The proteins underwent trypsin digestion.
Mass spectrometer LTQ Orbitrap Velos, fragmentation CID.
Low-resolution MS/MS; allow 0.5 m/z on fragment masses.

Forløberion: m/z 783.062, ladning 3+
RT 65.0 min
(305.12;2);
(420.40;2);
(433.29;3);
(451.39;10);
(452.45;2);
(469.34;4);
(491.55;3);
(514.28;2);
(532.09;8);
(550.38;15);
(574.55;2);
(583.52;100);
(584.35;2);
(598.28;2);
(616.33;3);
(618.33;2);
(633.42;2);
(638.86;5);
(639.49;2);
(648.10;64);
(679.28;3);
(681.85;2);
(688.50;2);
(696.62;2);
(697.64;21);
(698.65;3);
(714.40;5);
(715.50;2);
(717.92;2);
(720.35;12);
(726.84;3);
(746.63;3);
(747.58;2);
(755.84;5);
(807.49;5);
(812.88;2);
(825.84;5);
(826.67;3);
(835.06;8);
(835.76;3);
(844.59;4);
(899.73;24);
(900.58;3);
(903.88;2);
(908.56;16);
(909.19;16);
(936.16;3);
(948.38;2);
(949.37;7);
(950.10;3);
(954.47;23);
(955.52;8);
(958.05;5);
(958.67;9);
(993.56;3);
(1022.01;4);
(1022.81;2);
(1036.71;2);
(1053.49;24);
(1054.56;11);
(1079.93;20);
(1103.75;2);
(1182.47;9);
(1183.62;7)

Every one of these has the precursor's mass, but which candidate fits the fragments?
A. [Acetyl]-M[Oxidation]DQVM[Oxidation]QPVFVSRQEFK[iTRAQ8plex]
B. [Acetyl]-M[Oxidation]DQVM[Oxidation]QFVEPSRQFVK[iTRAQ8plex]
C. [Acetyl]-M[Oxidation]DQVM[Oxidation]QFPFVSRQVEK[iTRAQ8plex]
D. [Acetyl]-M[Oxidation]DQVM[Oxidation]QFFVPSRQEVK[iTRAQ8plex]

B, that is, [Acetyl]-M[Oxidation]DQVM[Oxidation]QFVEPSRQFVK[iTRAQ8plex]. Tally of matched b and y ions: 15 for A, 22 for B, 14 for C and 17 for D.

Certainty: confident
Assignments:
583.52,y7++
648.10,y8++
1053.49,b8
899.73,b14++ or y12-H2O++
954.47,b7
697.64,y3 or y9++
1079.93,y15++
908.56,y12++
550.38,y2
720.35,y15+++
1054.56,b8 isotope
451.39,y1
1182.47,b9
532.09,b4
955.52,b7 isotope
835.06,y11++
1183.62,b9 isotope
958.05,y13++
679.28,b5
491.55,y5++
452.45,y1 isotope
305.12,b2